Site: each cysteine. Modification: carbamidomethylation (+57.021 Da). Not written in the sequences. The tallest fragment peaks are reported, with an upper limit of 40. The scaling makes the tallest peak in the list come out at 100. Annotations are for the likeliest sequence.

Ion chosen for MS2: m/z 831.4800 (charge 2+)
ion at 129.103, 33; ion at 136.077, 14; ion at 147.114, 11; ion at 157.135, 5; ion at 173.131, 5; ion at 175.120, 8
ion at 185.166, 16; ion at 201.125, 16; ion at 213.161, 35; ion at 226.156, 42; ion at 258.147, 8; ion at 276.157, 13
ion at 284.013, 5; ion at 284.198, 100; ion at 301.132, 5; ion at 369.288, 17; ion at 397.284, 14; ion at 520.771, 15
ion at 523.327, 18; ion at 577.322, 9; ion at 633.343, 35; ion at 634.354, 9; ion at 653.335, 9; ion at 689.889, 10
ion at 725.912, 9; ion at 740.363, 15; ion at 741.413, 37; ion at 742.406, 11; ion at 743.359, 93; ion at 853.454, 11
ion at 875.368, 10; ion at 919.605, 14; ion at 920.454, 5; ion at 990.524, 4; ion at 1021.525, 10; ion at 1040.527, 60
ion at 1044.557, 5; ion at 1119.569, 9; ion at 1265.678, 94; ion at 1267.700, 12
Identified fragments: 147.11 [y(1) +K], 276.16 [y(2) +E], 743.36 [y(7)], 1040.53 [y(10) +PTV], 520.77 [y(10) 2+], 1265.68 [y(12) +PK], 633.34 [y(12) 2+], 689.89 [y(13) 2+ +I], 213.16 [b(2) +LV], 284.20 [b(3) +A], 397.28 [b(4) +I], 919.61 [b(9)], 129.10 [y(1)-H2O], 258.15 [y(2)-H2O], 185.17 [a(2)], 369.29 [a(4)], 173.13 [internal-TV-CO], 201.13 [internal-TV], 226.16 [internal-PK], 523.33 [internal-PKPTV]
Best hit: LVAIPKPTVPPSADEK
Certainty: probable
Molecular formula: C76H128N18O23; Calculated mass: 1660.9400 Da; Error: +3.3 ppm; Share of listed intensity explained: 76%; Protein match: AF4/FMR2 family member 4 (AFF4, Q9UHB7); Residues: 74-89; Protein's organism: Homo sapiens; Measured neutral mass: 1660.945 Da

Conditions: Derived from Homo sapiens. Proteins were digested with trypsin. Precursor fragmentation: HCD.